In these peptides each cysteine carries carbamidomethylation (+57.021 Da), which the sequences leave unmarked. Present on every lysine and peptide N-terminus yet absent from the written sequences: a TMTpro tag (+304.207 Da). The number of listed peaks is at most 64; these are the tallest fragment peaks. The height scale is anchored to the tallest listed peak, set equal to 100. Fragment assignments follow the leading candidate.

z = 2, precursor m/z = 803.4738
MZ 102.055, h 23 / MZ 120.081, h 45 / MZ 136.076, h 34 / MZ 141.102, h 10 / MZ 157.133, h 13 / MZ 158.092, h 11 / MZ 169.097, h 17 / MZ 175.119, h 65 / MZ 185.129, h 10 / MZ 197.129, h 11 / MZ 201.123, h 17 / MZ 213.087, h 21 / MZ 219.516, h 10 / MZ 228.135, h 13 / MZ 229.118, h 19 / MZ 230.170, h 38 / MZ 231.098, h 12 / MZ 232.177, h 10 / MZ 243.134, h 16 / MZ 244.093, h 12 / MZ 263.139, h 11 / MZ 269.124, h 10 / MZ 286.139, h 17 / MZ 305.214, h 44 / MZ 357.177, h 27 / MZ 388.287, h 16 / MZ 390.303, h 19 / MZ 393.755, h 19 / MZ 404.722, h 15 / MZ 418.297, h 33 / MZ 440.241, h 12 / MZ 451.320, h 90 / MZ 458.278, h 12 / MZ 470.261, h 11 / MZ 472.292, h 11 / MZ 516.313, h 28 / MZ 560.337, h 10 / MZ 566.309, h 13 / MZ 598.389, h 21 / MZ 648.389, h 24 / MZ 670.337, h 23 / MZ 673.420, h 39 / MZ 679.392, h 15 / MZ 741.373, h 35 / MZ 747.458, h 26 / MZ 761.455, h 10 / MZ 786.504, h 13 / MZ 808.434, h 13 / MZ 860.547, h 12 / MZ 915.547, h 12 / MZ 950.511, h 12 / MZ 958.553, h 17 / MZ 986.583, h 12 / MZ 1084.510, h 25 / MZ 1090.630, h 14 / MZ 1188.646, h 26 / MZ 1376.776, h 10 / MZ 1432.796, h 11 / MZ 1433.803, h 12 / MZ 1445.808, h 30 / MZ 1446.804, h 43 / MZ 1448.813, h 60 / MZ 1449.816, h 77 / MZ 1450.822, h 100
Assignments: y1 +R (175.12); y4 +IVE (516.31); y8 (958.55); y10 +TE (1188.65); b1 +L (418.30); b3 +TE (648.39); b4 +V (747.46); b5 +L (860.55); b7 +TE (1090.63); y1-NH3 (158.09); a1 (390.30); E immonium (102.06); intact tag (305.21)
Likeliest peptide: LTEVLTEIVER - 99%
Elemental formula: C65[13C]7H125N15[15N]2O23 | Calculated mass: 1604.9310 Da | Error: +1.3 ppm | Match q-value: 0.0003 | Observed mass: 1604.933 Da

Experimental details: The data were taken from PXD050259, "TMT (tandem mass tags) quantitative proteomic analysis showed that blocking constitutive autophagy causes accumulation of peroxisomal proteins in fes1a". Organism of origin: Arabidopsis thaliana. Sample details: material: seedlings; medium: MS solid medium. Proteolytic enzyme: trypsin. Spectra from Q Exactive HF, fragmentation method HCD.